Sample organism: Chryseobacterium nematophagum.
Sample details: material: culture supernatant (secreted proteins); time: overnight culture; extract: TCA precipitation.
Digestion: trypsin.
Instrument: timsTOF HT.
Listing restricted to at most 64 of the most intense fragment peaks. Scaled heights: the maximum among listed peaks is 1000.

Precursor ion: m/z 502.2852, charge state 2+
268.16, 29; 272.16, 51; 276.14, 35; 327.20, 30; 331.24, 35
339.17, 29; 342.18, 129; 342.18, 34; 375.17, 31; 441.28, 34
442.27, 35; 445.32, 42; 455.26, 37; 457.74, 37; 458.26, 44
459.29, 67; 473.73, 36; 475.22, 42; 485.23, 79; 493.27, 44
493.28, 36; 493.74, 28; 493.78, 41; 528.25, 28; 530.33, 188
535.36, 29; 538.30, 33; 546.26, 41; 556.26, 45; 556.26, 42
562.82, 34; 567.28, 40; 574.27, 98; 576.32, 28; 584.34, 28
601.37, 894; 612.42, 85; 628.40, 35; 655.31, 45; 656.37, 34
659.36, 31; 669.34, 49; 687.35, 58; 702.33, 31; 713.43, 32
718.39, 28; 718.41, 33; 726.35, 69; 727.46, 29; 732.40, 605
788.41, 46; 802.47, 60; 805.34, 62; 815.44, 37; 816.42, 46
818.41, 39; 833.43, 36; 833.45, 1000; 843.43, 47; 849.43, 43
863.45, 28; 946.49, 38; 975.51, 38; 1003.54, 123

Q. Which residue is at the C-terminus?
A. Lysine, written K.

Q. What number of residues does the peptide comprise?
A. Residues: 10.

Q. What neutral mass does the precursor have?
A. By the relation M = (m/z − 1.00728) × 2, M is 1002.556 Da.

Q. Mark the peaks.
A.
272.16: b3
331.24: y3
342.18: int AAQA
375.17: int TMAA
441.28: y4-H2O
442.27: y4-NH3
459.29: y4
493.28: p-H2O++
493.78: p-H2O++ M+1
530.33: y5
584.34: y6-NH3
601.37: y6
655.31: b7-H2O
726.35: b8-H2O
732.40: y7
815.44: y8-H2O
816.42: y8-NH3
833.45: y8

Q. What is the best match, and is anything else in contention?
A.
#1 AVTMAAQAIK [very strong, 99%]

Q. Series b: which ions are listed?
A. b3.

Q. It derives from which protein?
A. acetyl-CoA C-acetyltransferase (D1632_11825, A0A3M7L8M0), residues 94 to 103 (other genes whose proteins hold it: 1).

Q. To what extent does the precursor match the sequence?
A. The error is +2.6 ppm relative to the theoretical m/z of 502.2839.

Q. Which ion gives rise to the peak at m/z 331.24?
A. For m/z 331.24, the assignment is y3: the last 3 residues (AIK), charge 1+.